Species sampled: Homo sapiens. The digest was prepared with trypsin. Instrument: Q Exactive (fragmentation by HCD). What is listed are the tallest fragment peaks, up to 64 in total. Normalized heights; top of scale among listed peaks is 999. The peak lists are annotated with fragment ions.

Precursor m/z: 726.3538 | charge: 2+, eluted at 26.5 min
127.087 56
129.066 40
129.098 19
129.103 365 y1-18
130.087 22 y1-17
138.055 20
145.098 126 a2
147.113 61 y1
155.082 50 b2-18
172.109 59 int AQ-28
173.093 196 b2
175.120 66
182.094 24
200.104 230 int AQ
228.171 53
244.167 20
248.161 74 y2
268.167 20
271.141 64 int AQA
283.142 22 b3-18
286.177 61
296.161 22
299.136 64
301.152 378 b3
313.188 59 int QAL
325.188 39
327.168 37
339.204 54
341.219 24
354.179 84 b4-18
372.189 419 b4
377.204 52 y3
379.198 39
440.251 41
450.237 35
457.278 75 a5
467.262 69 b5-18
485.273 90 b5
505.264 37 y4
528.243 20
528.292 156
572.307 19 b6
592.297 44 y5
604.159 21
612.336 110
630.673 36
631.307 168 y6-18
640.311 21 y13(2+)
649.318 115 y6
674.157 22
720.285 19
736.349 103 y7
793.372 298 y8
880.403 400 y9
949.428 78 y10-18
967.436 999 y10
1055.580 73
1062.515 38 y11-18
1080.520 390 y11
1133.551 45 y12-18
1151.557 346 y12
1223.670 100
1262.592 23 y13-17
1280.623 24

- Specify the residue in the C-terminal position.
  Lysine [K].

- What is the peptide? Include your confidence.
  1) TAQALSSGSGSQETK (prob. 99%)

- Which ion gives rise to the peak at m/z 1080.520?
  mz=1080.520; ion=y11; description=the last 11 residues (LSSGSGSQETK), charge 1+